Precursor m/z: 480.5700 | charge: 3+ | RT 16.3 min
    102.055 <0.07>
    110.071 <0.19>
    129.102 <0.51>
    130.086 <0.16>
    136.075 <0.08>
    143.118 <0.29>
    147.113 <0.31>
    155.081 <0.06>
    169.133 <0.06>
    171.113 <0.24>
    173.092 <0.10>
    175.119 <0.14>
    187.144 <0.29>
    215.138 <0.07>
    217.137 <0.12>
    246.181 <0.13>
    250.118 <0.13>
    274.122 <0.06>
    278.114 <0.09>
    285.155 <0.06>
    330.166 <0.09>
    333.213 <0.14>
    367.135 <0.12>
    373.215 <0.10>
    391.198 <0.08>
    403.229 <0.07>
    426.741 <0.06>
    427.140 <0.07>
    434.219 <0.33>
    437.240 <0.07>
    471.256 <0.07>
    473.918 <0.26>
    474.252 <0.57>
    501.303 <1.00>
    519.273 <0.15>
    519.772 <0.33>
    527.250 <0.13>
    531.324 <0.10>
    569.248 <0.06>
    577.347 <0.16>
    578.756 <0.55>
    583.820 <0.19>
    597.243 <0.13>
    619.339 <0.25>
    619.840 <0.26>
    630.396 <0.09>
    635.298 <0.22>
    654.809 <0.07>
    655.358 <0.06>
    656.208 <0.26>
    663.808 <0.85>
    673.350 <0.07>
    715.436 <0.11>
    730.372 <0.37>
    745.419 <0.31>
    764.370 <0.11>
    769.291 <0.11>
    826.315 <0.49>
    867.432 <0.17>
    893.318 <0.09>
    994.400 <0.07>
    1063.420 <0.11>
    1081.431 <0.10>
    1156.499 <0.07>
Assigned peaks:
m/z 501.303: y5
m/z 663.808: y14^2+
m/z 578.756: y12^2+
m/z 129.102: y1-H2O
m/z 730.372: y8
m/z 434.219: y9^2+
m/z 147.113: y1
m/z 143.118: a2
m/z 171.113: b2
m/z 635.298: y13^2+
m/z 110.071: imm(H)
m/z 867.432: y9
m/z 130.086: y1-NH3
m/z 333.213: y3
m/z 527.250: y11^2+
m/z 246.181: y2
m/z 367.135: HGGD internal
m/z 673.350: y7
m/z 427.140: CGEH internal
m/z 654.809: y14-H2O^2+
m/z 102.055: imm(E)
m/z 1156.499: y12
m/z 274.122: GIC internal
Leading candidate: LGICGEHGGDPASVK
ID confidence: 99%
Molecular formula: C60H98N18O21S | Error: +0.5 ppm | Intensity explained: 50% | Cleavages seen: 11 of 14 | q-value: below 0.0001 | Protein match: Pyruvate, phosphate dikinase (Amuc_1974, B2UNS1) | Position in protein: 868-882 | Organism: Akkermansia muciniphila | Precursor neutral mass: 1438.688 Da | Stretches of unproven order: G5-E6, G9-D10, P11-A12

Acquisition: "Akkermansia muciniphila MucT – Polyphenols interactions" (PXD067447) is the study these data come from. The sample comes from Akkermansia muciniphila ATCC BAA-835. Recorded for this sample: strain: MucT (ATCC BAA-835); material: cells; medium: basal medium; treatment: vehicle control; time: 21 h. The protease used was trypsin. These are HCD spectra acquired on Orbitrap Exploris 480.